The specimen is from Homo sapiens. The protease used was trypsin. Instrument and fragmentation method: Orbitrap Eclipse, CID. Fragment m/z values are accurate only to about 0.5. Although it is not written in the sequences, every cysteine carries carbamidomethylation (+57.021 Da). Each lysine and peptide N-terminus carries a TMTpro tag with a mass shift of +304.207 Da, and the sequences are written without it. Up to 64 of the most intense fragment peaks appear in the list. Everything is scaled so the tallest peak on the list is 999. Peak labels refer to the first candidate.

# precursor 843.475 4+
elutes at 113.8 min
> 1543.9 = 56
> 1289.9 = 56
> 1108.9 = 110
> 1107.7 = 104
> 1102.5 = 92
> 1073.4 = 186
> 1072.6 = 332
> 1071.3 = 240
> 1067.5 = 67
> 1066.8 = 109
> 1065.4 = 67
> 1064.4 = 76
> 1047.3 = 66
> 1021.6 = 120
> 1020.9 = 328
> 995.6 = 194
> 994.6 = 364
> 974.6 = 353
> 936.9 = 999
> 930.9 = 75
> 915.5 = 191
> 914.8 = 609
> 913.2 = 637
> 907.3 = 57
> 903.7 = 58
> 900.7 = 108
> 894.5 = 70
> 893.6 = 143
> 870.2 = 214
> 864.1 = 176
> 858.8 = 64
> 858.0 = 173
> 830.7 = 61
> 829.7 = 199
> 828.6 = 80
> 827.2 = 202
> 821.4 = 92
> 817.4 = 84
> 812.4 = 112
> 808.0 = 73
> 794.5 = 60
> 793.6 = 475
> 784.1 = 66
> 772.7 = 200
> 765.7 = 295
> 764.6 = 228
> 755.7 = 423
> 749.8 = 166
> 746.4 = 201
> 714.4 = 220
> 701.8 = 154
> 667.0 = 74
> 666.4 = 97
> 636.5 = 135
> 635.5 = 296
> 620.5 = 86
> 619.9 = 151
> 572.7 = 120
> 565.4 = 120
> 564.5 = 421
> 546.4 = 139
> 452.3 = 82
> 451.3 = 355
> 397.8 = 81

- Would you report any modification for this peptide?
  None to report.

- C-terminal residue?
  Lysine, written K.

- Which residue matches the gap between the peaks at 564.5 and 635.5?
  Observed difference: 71.0. Matching residue: alanine (A). Residue mass: 71.0.

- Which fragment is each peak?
  y1 451.3; y2 564.5; y3 635.5; y4 764.6; y5 893.6; y6 994.6; y7 1107.7; y9(2+) 666.4; y11 1543.9; y11(2+) 772.7; y16(2+) 1067.5; b2(2+) 397.8; b6(2+) 619.9; b7(2+) 701.8; b8(2+) 765.7; b9(2+) 829.7; b11(2+) 914.8; b13(2+) 1020.9; b14(2+) 1064.4; b15(3+) 755.7; b16(3+) 793.6; b18(3+) 870.2; b19(3+) 913.2; b20(3+) 936.9; b21(3+) 974.6; y2-H2O or b5(2+) 546.4; b10(2+) or y13(2+) 858.0; y1+i 452.3; y2+i 565.4; y3+i 636.5; y5+i 894.5; y6+i 995.6

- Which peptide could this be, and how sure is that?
  GKPSIFYQQGLPDSHLTEEALK (confident, 99%)

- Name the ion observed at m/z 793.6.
  The peak at m/z 793.6 is b16(3+): the first 16 residues (GKPSIFYQQGLPDSHL), charge 3+.

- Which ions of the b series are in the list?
  b2, b6, b7, b8, b9, b11, b13, b14, b15, b16, b18, b19, b20 and b21.